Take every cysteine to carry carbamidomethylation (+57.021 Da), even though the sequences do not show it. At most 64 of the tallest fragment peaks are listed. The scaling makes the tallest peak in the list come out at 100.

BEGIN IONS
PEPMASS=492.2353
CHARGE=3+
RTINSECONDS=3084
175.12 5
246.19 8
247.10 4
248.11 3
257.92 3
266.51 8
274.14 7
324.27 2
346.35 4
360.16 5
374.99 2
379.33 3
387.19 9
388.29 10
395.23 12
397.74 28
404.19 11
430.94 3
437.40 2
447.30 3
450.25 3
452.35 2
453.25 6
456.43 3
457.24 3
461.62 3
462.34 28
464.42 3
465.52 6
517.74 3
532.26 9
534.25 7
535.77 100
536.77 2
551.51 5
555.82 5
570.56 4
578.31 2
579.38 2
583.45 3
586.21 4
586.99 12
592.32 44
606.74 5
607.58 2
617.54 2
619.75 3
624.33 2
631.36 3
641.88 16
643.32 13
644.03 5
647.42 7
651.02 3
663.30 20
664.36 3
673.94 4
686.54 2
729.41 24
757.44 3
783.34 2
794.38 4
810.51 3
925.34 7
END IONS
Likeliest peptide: QYIFEFDKNDR 0.99
Bond coverage: 9 of 10 | Residues whose order the peaks leave open: N9-D10
What each peak is:
m/z 175.12: y1
m/z 404.19: y3
m/z 532.26: y4
m/z 647.42: y5
m/z 324.27: y5^2+
m/z 794.38: y6
m/z 397.74: y6^2+
m/z 462.34: y7^2+
m/z 535.77: y8^2+
m/z 592.32: y9^2+
m/z 395.23: y9^3+
m/z 673.94: y10^2+
m/z 274.14: b2-H2O
m/z 388.29: b3-NH3
m/z 534.25: b4-H2O
m/z 663.30: b5-H2O
m/z 641.88: b10-H2O^2+
m/z 387.19: b3-H2O or y3-NH3
m/z 664.36: b5-H2O isotope

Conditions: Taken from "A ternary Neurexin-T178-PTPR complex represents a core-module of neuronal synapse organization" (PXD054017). Species listed for the study: Mus musculus and Rattus norvegicus. Experimental condition: material: brain membrane fraction; treatment: affinity purification with anti-PTPRS; method: Orbitrap Elite, CID top10. Cleavage enzyme: trypsin. Note that fragmentation was by CID. Fragments were measured at unit resolution, so match them within 0.5 m/z.